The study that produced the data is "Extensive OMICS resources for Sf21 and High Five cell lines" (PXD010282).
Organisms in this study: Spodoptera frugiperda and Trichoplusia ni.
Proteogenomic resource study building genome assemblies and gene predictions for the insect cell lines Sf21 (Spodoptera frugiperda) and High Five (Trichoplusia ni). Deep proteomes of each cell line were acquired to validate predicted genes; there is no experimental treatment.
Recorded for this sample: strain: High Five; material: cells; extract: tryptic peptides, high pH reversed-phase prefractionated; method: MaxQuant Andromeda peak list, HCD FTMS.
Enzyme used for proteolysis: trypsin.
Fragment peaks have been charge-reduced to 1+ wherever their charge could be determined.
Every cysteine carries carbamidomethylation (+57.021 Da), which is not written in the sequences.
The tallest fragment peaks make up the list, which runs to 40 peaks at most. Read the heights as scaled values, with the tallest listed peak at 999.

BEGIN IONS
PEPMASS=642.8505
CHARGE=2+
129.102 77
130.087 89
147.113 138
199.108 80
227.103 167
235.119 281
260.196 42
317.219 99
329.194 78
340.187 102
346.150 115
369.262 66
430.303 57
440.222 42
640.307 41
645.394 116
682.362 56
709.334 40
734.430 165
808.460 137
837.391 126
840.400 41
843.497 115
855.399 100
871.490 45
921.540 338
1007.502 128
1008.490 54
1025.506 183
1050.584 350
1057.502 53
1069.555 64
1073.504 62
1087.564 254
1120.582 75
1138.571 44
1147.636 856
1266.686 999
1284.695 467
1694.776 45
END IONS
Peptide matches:
- HPELYSQLGIK [high, 99%]
Monoisotopic mass: 1283.6874 Da | Intensity explained: 66% | Bonds covered: 9 of 10 | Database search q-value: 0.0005 | Protein match: Nuclear valosin-containing protein-like (LOC113495566, A0A7E5VP84) | Species: Trichoplusia ni | Observed mass: 1283.686 Da | Order taken from the database: S6-Q7
Fragment annotation: y10+ (1147.636), parent+ (1284.695), y9+ (1050.584), y8+ (921.540), b2+ (235.119), b9+ (1025.506), internal PE (227.103), y1+ (147.113), y7+ (808.460), b9-H2O+ (1007.502), b7-H2O+ (837.391), y6+ (645.394), b3-H2O+ (346.150), internal PEL (340.187), b7+ (855.399), y3+ (317.219), y1-NH3+ (130.087), internal PE-CO (199.108), y1-H2O+ (129.102), b10-H2O+ (1120.582), y4+ (430.303), y2+ (260.196), b5+ (640.307), b6-H2O+ (709.334)